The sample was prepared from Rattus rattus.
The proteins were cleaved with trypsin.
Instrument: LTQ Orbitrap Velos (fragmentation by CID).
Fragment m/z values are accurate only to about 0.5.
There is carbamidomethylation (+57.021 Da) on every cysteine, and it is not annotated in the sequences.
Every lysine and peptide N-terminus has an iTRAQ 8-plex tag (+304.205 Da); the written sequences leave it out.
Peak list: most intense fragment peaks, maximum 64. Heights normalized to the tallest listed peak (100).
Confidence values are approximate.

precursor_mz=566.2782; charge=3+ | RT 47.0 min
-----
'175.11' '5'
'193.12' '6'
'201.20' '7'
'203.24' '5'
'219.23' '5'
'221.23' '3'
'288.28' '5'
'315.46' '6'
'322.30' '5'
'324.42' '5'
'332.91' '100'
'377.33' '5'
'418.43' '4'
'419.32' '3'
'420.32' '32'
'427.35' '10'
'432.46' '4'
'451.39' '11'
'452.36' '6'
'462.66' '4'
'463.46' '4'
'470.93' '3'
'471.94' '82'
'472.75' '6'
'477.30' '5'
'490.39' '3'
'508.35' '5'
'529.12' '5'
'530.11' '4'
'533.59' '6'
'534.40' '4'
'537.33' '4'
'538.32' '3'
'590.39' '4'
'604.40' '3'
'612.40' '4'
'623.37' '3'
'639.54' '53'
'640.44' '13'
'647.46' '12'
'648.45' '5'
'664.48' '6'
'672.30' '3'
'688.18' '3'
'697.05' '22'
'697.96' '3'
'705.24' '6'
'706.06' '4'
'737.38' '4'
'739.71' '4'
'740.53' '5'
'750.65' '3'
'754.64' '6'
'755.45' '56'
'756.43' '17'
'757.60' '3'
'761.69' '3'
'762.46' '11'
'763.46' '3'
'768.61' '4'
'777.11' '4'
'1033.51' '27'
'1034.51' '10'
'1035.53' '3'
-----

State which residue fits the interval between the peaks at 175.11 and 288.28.
Peak-to-peak difference 113.17; matches leucine or isoleucine (L/I), residue mass 113.08.

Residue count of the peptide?
Peptide length = 11 residues.

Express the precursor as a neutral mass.
1695.813 Da [(m/z − 1.00728) × 3].

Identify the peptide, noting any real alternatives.
DGYDYDGYRLR
ID confidence: very high

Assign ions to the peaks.
175.11 [y1], 288.28 [y2], 332.91 [y5++], 420.32 [b1], 427.35 [y3-NH3], 471.94 [y7++], 477.30 [b2], 590.39 [y4-NH3], 612.40 [a3], 639.54 [y10++], 647.46 [y5-NH3], 648.45 [y5-NH3 M+1], 664.48 [y5], 737.38 [b4-H2O], 755.45 [b4], 756.43 [b4 M+1], 1033.51 [b6], 1034.51 [b6 M+1]

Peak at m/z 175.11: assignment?
m/z 175.11 = y1; the last residue (R), charge 1+.

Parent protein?
Serine/arginine-rich splicing factor 1 (Srsf1, A0A8I6GMR8, Rattus norvegicus), residues 75 to 85.

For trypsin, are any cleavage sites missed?
No cut occurred after R9, so the count is 1.

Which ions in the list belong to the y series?
y1, y2, y5, y7 and y10.